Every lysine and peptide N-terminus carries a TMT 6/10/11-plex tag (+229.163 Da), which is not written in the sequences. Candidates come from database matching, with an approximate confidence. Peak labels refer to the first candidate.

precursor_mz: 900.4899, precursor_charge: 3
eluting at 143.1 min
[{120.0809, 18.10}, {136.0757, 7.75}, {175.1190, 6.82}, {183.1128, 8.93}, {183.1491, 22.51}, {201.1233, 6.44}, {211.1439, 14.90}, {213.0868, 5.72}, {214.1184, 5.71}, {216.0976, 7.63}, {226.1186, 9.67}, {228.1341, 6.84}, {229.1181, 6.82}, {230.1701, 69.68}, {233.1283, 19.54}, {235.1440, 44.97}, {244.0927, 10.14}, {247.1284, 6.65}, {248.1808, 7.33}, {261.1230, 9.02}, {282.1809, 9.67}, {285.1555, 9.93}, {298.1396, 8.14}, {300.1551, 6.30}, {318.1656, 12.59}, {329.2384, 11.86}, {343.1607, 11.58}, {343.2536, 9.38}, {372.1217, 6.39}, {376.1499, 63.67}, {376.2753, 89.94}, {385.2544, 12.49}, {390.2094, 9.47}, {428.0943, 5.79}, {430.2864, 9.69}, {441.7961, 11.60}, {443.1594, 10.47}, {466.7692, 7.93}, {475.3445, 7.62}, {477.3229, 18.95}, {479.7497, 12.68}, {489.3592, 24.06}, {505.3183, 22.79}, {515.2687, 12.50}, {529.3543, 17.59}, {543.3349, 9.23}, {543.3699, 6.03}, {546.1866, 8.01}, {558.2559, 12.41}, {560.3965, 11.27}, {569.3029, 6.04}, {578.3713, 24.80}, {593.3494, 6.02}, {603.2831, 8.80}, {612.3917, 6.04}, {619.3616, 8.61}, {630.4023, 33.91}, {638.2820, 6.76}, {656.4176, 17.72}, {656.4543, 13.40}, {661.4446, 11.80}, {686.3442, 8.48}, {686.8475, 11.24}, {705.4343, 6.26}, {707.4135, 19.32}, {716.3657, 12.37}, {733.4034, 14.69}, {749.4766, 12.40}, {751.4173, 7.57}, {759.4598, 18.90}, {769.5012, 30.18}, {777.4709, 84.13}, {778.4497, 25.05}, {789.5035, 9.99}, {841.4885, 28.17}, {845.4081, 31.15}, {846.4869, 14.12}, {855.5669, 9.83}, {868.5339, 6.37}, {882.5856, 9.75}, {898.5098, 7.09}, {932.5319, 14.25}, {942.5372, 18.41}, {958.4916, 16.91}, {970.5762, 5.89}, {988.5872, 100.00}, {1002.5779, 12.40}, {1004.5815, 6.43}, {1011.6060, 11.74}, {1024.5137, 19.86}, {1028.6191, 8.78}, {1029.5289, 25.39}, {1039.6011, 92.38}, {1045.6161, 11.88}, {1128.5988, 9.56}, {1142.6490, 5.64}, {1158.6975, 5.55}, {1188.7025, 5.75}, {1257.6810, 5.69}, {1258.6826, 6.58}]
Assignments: 230.1701 (tag ion) | 376.2753 (y1) | 505.3183 (y2) | 603.2831 (b3) | 619.3616 (y3) | 716.3657 (b4) | 733.4034 (y4) | 845.4081 (b5) | 846.4869 (y5) | 958.4916 (b6) | 1002.5779 (y7) | 1029.5289 (b7) | 1128.5988 (b8)
Leading candidate: DEEIELAVNEVVQGVLNNEK
Assignment confidence: 99%
Mods: only the fixed ones; Chemical formula: C111[13C]8H197N27[15N]2O41; Explained intensity: 20%; Cleavages seen: 12 of 19; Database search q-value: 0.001; Observed mass: 2698.448 Da; Stretches of unproven order: D1-E3, N9-Q13, G14-V15

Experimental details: The analysed material came from Drosophila melanogaster. Sample conditions: run type: fraction series; strain: w1118; material: thorax (skeletal muscle), male; mixed conditions: age 1 week and 8 weeks; fraction: 14. Digested with trypsin. For these measurements the instrument was Orbitrap Fusion and fragmentation was done by HCD.